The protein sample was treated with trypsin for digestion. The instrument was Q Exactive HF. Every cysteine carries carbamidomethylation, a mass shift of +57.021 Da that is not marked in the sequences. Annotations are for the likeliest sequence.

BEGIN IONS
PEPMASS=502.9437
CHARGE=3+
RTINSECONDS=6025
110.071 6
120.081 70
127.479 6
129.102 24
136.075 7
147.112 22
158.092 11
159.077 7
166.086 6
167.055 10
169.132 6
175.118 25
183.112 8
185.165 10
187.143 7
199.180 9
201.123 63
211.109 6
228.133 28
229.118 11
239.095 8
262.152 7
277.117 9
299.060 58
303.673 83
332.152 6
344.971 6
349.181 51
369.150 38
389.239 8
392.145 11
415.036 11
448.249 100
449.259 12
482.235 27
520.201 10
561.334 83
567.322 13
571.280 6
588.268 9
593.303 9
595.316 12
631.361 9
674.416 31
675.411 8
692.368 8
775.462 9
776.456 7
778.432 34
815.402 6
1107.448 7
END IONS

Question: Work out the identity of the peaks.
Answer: 120.081: immonium F, 158.092: y1-NH3+, 175.118: y1+, 201.123: internal DI-CO, 211.109: b2-NH3+, 228.133: b2+, 229.118: internal DI, 262.152: y2+, 277.117: internal FE, 332.152: y3-NH3+, 349.181: y3+, 392.145: internal FED, 448.249: y4+, 520.201: internal QFED, 561.334: y5+, 674.416: y6+, 775.462: y7+

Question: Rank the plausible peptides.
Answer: VQFEDITLLVSSR
P(correct): 99%